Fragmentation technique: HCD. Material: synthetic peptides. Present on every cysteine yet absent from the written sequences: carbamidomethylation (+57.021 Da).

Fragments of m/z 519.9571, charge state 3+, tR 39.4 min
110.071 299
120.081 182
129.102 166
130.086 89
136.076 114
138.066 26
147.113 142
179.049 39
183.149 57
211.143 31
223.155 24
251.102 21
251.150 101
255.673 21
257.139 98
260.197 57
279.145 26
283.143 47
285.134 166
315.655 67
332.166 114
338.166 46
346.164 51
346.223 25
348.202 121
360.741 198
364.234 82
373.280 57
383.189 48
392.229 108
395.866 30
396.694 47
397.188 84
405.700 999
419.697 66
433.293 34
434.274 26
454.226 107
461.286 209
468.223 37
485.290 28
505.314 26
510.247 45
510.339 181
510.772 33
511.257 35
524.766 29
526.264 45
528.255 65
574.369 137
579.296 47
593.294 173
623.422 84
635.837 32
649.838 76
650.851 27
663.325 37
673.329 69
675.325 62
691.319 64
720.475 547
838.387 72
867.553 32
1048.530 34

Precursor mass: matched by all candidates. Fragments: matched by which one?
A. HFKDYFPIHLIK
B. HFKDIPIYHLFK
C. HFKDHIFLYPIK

A; HFKDYFPIHLIK. b and y ions with a match: 20 for A, 3 for B and 5 for C.

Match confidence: very strong
Fragment ions: y6 720.475, H immonium 110.071, int. PIHL 461.286, y6++ 360.741, F immonium 120.081, y4 510.339, b9++ 593.294, y1-H2O 129.102, b2 285.134, y1 147.113, int. PIHLI 574.369, int. PIH 348.202, Y immonium 136.076, int. IH 251.150, a2 257.139, y1-NH3 130.086, y5 623.422, int. IHL 364.234, b10++ 649.838, b6 838.387, b6++ 419.697, b4 528.255, b5 691.319, int. PI-CO 183.149, y3 373.280, y2 260.197, b5++ 346.164, b4-H2O 510.247, a5 663.325, b7++ 468.223, b8 1048.530, int. PI 211.143, b8++ 524.766, y7++ 434.274, int. IH-CO 223.155, y4++ 255.673